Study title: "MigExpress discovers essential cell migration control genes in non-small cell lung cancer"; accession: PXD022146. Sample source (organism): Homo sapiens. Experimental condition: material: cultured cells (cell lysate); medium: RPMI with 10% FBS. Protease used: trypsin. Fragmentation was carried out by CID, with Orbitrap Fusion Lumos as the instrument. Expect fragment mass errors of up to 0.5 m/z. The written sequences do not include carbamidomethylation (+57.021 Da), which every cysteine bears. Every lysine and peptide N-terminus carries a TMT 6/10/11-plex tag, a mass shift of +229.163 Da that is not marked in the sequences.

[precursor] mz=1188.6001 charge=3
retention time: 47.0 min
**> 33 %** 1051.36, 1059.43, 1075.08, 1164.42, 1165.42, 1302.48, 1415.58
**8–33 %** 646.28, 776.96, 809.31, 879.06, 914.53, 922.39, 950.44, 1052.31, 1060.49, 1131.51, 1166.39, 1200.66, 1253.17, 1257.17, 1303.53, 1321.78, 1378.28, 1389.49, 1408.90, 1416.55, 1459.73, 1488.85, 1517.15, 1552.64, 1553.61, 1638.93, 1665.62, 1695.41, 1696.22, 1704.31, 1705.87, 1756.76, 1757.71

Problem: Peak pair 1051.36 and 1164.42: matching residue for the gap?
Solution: The gap comes to 113.06. The residue that fits is leucine or isoleucine (L/I), residue mass 113.08.

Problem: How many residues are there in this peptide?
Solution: Peptide length = 30 residues.

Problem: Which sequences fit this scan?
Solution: SGTICSSELPGAFEAAGFHLNEHLYNMIIR, 99%

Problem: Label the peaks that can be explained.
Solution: 646.28 y5+; 776.96 y12++; 809.31 y6+; 879.06 y14++; 914.53 y15++; 922.39 y7+; 950.44 y16++; 1051.36 b8+; 1052.31 b8+ iso1; 1059.43 y8+; 1060.49 y8+ iso1; 1075.08 b19++; 1131.51 b20++; 1164.42 b9+; 1165.42 b9+ iso1; 1200.66 y21++; 1253.17 b22++; 1257.17 y22++; 1302.48 y10+; 1303.53 y10+ iso1; 1321.78 y23++ or b23++; 1378.28 b24++; 1389.49 b12+; 1408.90 y25++; 1415.58 y11+; 1416.55 y11+ iso1; 1459.73 b25++; 1488.85 y26++; 1517.15 b26++; 1552.64 y12+; 1553.61 y12+ iso1; 1638.93 b28++; 1665.62 b14+; 1695.41 b29++; 1756.76 y14+; 1757.71 y14+ iso1

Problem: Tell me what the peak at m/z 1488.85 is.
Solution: The ion observed at m/z 1488.85 is y26++. It represents the last 26 residues (CSSELPGAFEAAGFHLNEHLYNMIIR), charge 2+.

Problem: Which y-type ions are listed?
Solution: y5, y6, y7, y8, y10, y11, y12, y14, y15, y16, y21, y22, y25 and y26.